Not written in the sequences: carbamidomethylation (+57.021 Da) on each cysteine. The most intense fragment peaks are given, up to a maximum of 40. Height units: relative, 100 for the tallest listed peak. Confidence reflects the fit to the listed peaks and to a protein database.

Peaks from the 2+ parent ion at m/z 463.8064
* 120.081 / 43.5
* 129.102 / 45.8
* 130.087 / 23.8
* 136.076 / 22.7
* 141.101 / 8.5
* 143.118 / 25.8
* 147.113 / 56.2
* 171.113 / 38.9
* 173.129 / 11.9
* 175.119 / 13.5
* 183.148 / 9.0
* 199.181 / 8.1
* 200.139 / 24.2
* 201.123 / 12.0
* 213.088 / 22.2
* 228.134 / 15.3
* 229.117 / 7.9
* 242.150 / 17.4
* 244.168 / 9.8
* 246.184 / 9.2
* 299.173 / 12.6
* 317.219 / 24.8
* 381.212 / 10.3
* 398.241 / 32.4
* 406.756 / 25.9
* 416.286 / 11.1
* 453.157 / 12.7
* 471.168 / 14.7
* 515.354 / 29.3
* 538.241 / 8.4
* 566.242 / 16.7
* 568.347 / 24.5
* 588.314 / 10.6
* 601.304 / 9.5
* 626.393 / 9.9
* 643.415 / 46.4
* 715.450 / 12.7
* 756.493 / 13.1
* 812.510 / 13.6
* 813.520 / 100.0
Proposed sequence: IGLQVVAVK (confident, 99%)
Calculated monoisotopic mass: 925.5961 Da
Precursor error: +2.4 ppm
Bonds covered: 8 of 8
Precursor neutral mass: 925.598 Da
Residues whose order the peaks leave open: none
Assigned peaks: y8 = 813.520; y1 = 147.113; y6 = 643.415; y1-18 = 129.102; b2 = 171.113; int. GLQV = 398.241; y5 = 515.354; a2 = 143.118; y3 = 317.219; int. QV-28 = 200.139; y1-17 = 130.087; int. LQ = 242.150; int. QV = 228.134; y7 = 756.493; int. GLQ = 299.173; y4 = 416.286; y2 = 246.184

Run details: Conditions of this sample: organism: Turritopsis sp; material: early stolon; treatment: mechanical injury. The proteins underwent trypsin digestion. Measured on LTQ Orbitrap (HCD).